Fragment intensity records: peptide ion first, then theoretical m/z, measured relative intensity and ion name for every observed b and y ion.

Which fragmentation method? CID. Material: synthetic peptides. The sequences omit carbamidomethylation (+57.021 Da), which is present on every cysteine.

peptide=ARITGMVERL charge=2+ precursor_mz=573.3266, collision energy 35
(228.146, 5) b2
(250.153, 1) b5++
(288.203, 11) y2
(324.181, 2) y5++
(341.230, 4) b3
(365.207, 1) b7++
(403.215, 1) y7++
(417.246, 3) y3
(429.729, 1) b8++
(442.277, 55) b4
(499.299, 43) b5
(507.779, 100) b9++
(630.339, 7) b6
(647.354, 2) y5
(704.376, 11) y6
(729.408, 10) b7
(805.424, 15) y7
(858.450, 21) b8
(918.508, 16) y8
(1014.551, 7) b9

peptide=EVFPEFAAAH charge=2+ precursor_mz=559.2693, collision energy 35
(227.114, 5) y2
(229.118, 8) b2
(298.151, 9) y3
(323.153, 1) y6++
(369.188, 12) y4
(371.680, 100) y7++
(376.187, 9) b3
(445.214, 46) y8++
(473.239, 1) b4
(494.748, 1) y9++
(516.257, 9) y5
(602.282, 1) b5
(645.299, 3) y6
(742.352, 58) y7
(749.350, 1) b6
(820.388, 1) b7
(889.420, 17) y8
(891.425, 1) b8
(962.462, 1) b9
(988.489, 1) y9

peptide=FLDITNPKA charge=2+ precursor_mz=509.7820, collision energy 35
(215.126, 1) y4++
(218.150, 1) y2
(261.160, 30) b2
(315.203, 7) y3
(322.192, 1) y6++
(376.187, 17) b3
(379.706, 1) y7++
(429.246, 9) y4
(436.248, 2) y8++
(465.258, 22) b8++
(489.271, 10) b4
(530.293, 23) y5
(590.318, 6) b5
(643.377, 14) y6
(704.361, 4) b6
(758.404, 100) y7
(801.414, 1) b7
(871.488, 4) y8
(929.509, 1) b8

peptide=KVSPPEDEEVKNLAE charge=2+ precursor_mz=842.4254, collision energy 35
(228.171, 1) b2
(315.203, 19) b3
(332.182, 1) y3
(377.193, 1) b7++
(412.255, 3) b4
(446.225, 5) y4
(466.240, 1) y8++
(506.235, 1) b9++
(509.308, 3) b5
(574.320, 26) y5
(588.275, 1) y10++
(619.817, 9) b11++
(636.801, 4) y11++
(638.351, 17) b6
(673.388, 23) y6
(676.838, 30) b12++
(685.328, 85) y12++
(728.844, 31) y13++
(733.380, 100) b13++
(753.378, 44) b7
(768.899, 98) b14++
(778.378, 13) y14++
(802.430, 11) y7
(882.420, 16) b8
(931.473, 32) y8
(1011.463, 43) b9
(1046.500, 12) y9
(1110.531, 83) b10
(1175.543, 3) y10
(1238.626, 56) b11
(1272.595, 18) y11
(1352.669, 12) b12
(1369.648, 62) y12
(1456.680, 28) y13
(1465.753, 1) b13
(1536.790, 1) b14
(1555.749, 6) y14

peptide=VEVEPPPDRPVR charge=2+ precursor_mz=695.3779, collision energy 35
(229.118, 3) b2
(274.187, 1) y2
(328.187, 1) b3
(370.214, 2) y6++
(371.240, 6) y3
(418.741, 7) y7++
(457.229, 1) b4
(467.267, 100) y8++
(510.261, 3) b9++
(527.341, 19) y4
(531.788, 1) y9++
(554.282, 1) b5
(581.322, 19) y10++
(608.322, 1) b11++
(642.368, 1) y5
(645.844, 1) y11++
(651.335, 1) b6
(739.421, 2) y6
(748.388, 1) b7
(836.474, 2) y7
(863.415, 3) b8
(933.526, 5) y8
(1019.516, 2) b9
(1062.569, 1) y9
(1116.568, 1) b10
(1161.637, 1) y10
(1215.637, 3) b11
(1290.680, 1) y11

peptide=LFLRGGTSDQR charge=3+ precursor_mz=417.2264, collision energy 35
(152.092, 1) y2++
(175.119, 1) y1
(209.606, 1) y3++
(253.122, 1) y4++
(261.160, 13) b2
(265.676, 1) b4++
(303.178, 17) y2
(322.698, 1) b6++
(332.156, 1) y6++
(360.667, 1) y7++
(373.221, 1) b7++
(374.244, 1) b3
(416.737, 1) b8++
(418.204, 1) y3
(438.718, 3) y8++
(474.251, 11) b9++
(495.260, 100) y9++
(505.237, 3) y4
(530.345, 1) b4
(538.280, 1) b10++
(568.794, 19) y10++
(587.366, 1) b5
(606.284, 1) y5
(644.388, 1) b6
(663.306, 1) y6
(720.327, 1) y7
(745.436, 1) b7
(832.468, 1) b8

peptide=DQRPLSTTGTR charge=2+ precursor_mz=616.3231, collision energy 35
(175.119, 1) y1
(244.093, 1) b2
(268.145, 1) y5++
(276.167, 1) y2
(333.188, 1) y3
(349.185, 1) b6++
(368.203, 1) y7++
(400.194, 1) b3
(416.730, 1) y8++
(434.236, 1) y4
(450.233, 1) b8++
(494.780, 1) y9++
(497.247, 1) b4
(529.267, 1) b10++
(535.283, 1) y5
(558.810, 100) y10++
(610.331, 1) b5
(622.315, 1) y6
(697.363, 1) b6
(735.400, 1) y7
(798.410, 1) b7
(832.452, 7) y8
(899.458, 1) b8
(956.480, 1) b9
(988.553, 1) y9
(1057.527, 1) b10

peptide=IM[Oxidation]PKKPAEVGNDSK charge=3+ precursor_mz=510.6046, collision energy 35
(147.113, 1) y1
(175.090, 1) y3++
(234.145, 34) y2
(243.641, 1) b4++
(260.622, 1) y5++
(261.127, 18) b2
(307.688, 1) b5++
(310.156, 1) y6++
(349.172, 1) y3
(356.215, 1) b6++
(358.180, 1) b3
(374.677, 1) y7++
(391.733, 1) b7++
(456.255, 2) b8++
(458.722, 3) y9++
(463.215, 1) y4
(486.274, 2) b4
(505.789, 1) b9++
(520.236, 7) y5
(522.770, 4) y10++
(586.817, 1) y11++
(591.321, 1) b11++
(614.369, 2) b5
(619.305, 7) y6
(635.344, 100) y12++
(648.834, 68) b12++
(692.350, 3) b13++
(708.861, 3) y13++
(711.422, 1) b6
(748.347, 2) y7
(782.459, 1) b7
(819.384, 1) y8
(911.502, 1) b8
(916.437, 12) y9
(1010.570, 1) b9
(1044.532, 4) y10
(1172.627, 1) y11
(1269.680, 1) y12

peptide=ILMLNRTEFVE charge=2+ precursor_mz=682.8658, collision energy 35
(227.175, 5) b2
(247.129, 12) y2
(358.216, 6) b3
(371.226, 1) b6++
(394.197, 8) y3
(421.749, 1) b7++
(471.300, 3) b4
(486.271, 4) b8++
(523.240, 4) y4
(559.805, 38) b9++
(569.782, 9) y9++
(585.343, 2) b5
(609.339, 100) b10++
(624.288, 6) y5
(626.324, 4) y10++
(741.444, 10) b6
(780.389, 5) y6
(842.492, 9) b7
(894.432, 17) y7
(971.534, 31) b8
(1007.516, 13) y8
(1118.603, 49) b9
(1138.556, 21) y9
(1217.671, 15) b10
(1251.640, 1) y10

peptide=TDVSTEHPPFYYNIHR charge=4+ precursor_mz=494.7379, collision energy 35
(142.425, 1) y3+++
(156.593, 1) y2++
(175.119, 5) y1
(180.440, 1) y4+++
(213.135, 3) y3++
(217.082, 100) b2
(270.156, 8) y4++
(289.149, 4) y6+++
(312.178, 19) y2
(316.150, 29) b3
(338.171, 2) y7+++
(351.688, 9) y5++
(370.522, 2) y8+++
(402.873, 67) y9+++
(403.182, 67) b4
(425.262, 14) y3
(433.219, 9) y6++
(434.196, 7) b8++
(448.560, 18) y10+++
(482.722, 18) b9++
(504.230, 2) b5
(539.305, 20) y4
(556.256, 11) b10++
(601.278, 8) b15+++
(603.806, 62) y9++
(625.632, 36) y15+++
(633.273, 7) b6
(637.788, 6) b11++
(672.336, 16) y10++
(702.368, 12) y5
(719.320, 3) b12++
(736.857, 8) y11++
(770.332, 8) b7
(776.341, 9) b13++
(787.381, 27) y12++
(830.897, 44) y13++
(832.883, 2) b14++
(865.432, 2) y6
(867.384, 1) b8
(880.431, 1) y14++
(901.413, 1) b15++
(1012.500, 1) y7
(1109.553, 1) y8
(1111.505, 1) b10
(1206.605, 1) y9
(1274.569, 1) b11

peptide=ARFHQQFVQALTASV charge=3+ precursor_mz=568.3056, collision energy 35
(188.111, 1) b3++
(205.118, 19) y2
(228.146, 1) b2
(256.640, 1) b4++
(276.155, 5) y3
(320.669, 1) b5++
(375.214, 1) b3
(377.203, 8) y4
(384.699, 4) b6++
(458.233, 4) b7++
(490.287, 2) y5
(507.767, 4) b8++
(512.273, 4) b4
(561.324, 1) y6
(571.796, 1) b9++
(607.315, 16) b10++
(640.331, 1) b5
(663.857, 42) b11++
(664.852, 39) y12++
(689.383, 1) y7
(714.381, 71) b12++
(738.386, 1) y13++
(749.899, 100) b13++
(768.390, 1) b6
(788.451, 1) y8
(793.415, 75) b14++
(816.436, 1) y14++
(915.458, 1) b7
(935.520, 1) y9
(1014.527, 1) b8
(1142.585, 1) b9

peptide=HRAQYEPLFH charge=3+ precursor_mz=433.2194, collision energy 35
(147.587, 1) b2++
(152.076, 1) y2++
(156.077, 46) y1
(183.106, 6) b3++
(247.135, 10) b4++
(257.145, 14) y4++
(294.167, 7) b2
(303.145, 18) y2
(328.667, 22) b5++
(365.204, 3) b3
(393.188, 100) b6++
(403.198, 2) y6++
(416.229, 5) y3
(441.714, 47) b7++
(467.227, 2) y7++
(493.263, 13) b4
(498.257, 67) b8++
(502.745, 1) y8++
(513.282, 62) y4
(571.791, 63) b9++
(580.796, 16) y9++
(642.325, 2) y5
(656.326, 7) b5
(785.369, 15) b6
(805.388, 3) y6
(933.446, 1) y7
(995.506, 9) b8
(1004.484, 1) y8